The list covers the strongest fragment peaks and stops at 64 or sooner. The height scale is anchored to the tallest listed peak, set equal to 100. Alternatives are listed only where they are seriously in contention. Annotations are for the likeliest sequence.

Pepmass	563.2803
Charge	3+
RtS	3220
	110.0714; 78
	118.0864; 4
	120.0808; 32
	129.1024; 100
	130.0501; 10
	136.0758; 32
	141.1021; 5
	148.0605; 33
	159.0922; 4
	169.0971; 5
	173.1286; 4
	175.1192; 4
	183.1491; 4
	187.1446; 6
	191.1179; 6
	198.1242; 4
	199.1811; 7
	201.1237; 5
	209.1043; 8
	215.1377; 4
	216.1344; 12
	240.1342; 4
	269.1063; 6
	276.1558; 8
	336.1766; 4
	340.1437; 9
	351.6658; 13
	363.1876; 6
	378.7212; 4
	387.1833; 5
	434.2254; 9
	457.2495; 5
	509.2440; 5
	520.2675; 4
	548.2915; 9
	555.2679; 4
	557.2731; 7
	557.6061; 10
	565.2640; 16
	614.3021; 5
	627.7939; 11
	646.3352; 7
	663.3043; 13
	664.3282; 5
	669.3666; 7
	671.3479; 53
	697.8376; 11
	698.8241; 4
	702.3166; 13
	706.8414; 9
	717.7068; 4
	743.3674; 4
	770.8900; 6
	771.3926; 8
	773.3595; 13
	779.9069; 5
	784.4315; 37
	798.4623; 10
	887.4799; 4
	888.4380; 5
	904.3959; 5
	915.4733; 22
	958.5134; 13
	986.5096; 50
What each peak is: {"Imm-H": 110.0714, "b_6": 671.3479, "b_9": 986.5096, "b_7": 784.4315, "y_1": 148.0605, "b_8": 915.4733, "y_5": 565.2640, "y_7": 773.3595, "a_9": 958.5134, "y_6 2+": 351.6658, "y_6": 702.3166, "int SK": 216.1344, "b_13-H2O 2+": 697.8376, "y_1-H2O": 130.0501, "precursor-NH3 3+": 557.6061, "b_13 2+": 706.8414, "y_4": 434.2254, "int MAH": 340.1437, "y_2": 276.1558, "y_4-NH3 2+": 209.1043, "b_14 2+ isotope": 771.3926, "precursor-H2O 3+": 557.2731, "b_14 2+": 770.8900, "y_3": 363.1876, "int HM": 269.1063, "y_7 2+": 387.1833, "b_4": 457.2495, "y_8": 904.3959, "y_9 2+": 509.2440, "a_8": 887.4799, "b_6 2+": 336.1766, "int SK-H2O": 198.1242}
Sequences that fit:
- SNRVVDLMAHMASKE (0.99)
Formula: C69H118N22O23S2; Backbone bonds with an ion: 10 of 14; Protein: Glyceraldehyde-3-phosphate dehydrogenase (GAPDH, P04406); Species: Homo sapiens; Residues whose order the peaks leave open: S1-V4, V5-D6

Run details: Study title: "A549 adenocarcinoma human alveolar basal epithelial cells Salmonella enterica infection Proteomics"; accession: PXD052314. Species in the dataset: Escherichia coli and Homo sapiens. The study asks whether proteasome-derived peptides act as antimicrobial defense peptides and how proteasome composition changes during bacterial infection. A549 lung epithelial cells were infected with Salmonella enterica for 1 or 4 hours in triplicate and analysed by whole-cell shotgun proteomics, peptidomics of proteasome-derived peptides (MAPP) and proteasome pull-down proteomics. Sample details: strain: A549; material: cells. The experiment did not involve protease digestion of the sample. The mass spectrometer used was Orbitrap Exploris 480, with HCD as the fragmentation method.